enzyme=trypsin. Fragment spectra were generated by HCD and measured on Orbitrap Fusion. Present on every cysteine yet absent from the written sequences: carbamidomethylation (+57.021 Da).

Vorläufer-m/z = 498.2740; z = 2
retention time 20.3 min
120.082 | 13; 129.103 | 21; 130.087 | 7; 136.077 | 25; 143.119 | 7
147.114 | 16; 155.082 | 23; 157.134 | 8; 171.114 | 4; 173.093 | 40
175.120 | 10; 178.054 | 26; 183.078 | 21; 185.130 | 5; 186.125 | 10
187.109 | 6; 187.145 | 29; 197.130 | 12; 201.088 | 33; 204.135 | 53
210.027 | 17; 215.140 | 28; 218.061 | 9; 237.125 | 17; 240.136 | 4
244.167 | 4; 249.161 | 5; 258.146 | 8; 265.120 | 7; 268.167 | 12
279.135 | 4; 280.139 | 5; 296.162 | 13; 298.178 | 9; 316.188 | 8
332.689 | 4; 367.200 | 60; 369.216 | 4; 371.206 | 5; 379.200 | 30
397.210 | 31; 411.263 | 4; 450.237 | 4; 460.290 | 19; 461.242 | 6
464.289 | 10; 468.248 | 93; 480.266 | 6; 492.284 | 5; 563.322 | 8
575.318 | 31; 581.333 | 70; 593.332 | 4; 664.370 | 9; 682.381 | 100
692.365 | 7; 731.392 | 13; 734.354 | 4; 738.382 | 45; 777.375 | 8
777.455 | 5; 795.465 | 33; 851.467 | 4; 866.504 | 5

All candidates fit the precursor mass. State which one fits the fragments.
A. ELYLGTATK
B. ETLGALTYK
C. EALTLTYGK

Option C. In terms of matched b and y ions, the counts are 2 for A, 3 for B and 9 for C.

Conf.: 99%
Peak labels: 147.114 y1 | 204.135 y2 | 367.200 y3 | 468.248 y4 | 581.333 y5 | 682.381 y6 | 795.465 y7 | 866.504 y8 | 201.088 b2 | 129.103 y1-H2O | 130.087 y1-NH3 | 186.125 y2-H2O | 187.109 y2-NH3 | 450.237 y4-H2O | 563.322 y5-H2O | 664.370 y6-H2O | 332.689 y6-H2O^2 | 777.455 y7-H2O | 183.078 b2-H2O | 296.162 b3-H2O | 397.210 b4-H2O | 173.093 a2 | 157.134 internal AL-CO | 185.130 internal AL | 187.145 internal LT-CO | 197.130 internal LT-H2O | 215.140 internal LT | 237.125 internal TY-CO | 265.120 internal TY | 298.178 internal TLT-H2O | 316.188 internal TLT | 136.077 immonium Y